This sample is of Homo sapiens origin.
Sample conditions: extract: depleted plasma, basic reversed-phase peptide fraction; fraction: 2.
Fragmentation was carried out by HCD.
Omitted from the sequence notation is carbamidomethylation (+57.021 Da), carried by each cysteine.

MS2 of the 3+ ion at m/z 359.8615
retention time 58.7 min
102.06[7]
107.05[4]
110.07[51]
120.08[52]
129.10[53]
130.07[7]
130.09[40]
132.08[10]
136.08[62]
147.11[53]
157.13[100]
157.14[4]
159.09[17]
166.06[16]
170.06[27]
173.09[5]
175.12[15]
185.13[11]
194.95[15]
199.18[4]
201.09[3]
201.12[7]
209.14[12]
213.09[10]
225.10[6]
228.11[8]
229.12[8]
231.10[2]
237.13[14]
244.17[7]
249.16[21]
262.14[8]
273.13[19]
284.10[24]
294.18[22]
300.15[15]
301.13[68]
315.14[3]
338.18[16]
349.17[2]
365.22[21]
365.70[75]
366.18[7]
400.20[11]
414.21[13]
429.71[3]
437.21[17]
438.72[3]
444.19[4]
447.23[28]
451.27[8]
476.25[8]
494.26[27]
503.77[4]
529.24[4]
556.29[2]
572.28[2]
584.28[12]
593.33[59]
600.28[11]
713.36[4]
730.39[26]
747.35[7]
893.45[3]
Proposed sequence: ALYHVEAFK - very strong
Modified residues: none
Elemental formula: C52H76N12O13
Explained intensity: 77%
From protein: Multiple inositol polyphosphate phosphatase 1 (MINPP1, Q9UNW1)
Observed mass: 1076.563 Da
Order taken from the database: none
Fragment annotation: 147.11 is y1; 294.18 is y2; 365.22 is y3; 494.26 is y4; 593.33 is y5; 730.39 is y6; 365.70 is y6^2+; 893.45 is y7; 447.23 is y7^2+; 503.77 is y8^2+; 185.13 is b2; 713.36 is b6; 129.10 is y1-H2O; 130.09 is y1-NH3; 476.25 is y4-H2O; 438.72 is y7-NH3^2+; 157.13 is a2; 173.09 is int EA-CO; 201.09 is int EA; 201.12 is int VE-CO; 209.14 is int HV-CO; 229.12 is int VE; 237.13 is int HV; 273.13 is int YH-CO; 300.15 is int VEA; 301.13 is int YH; 366.18 is int HVE; 400.20 is int YHV; 414.21 is int LYH; 437.21 is int HVEA; 529.24 is int YHVE; 102.06 is imm(E); 110.07 is imm(H); 120.08 is imm(F); 136.08 is imm(Y)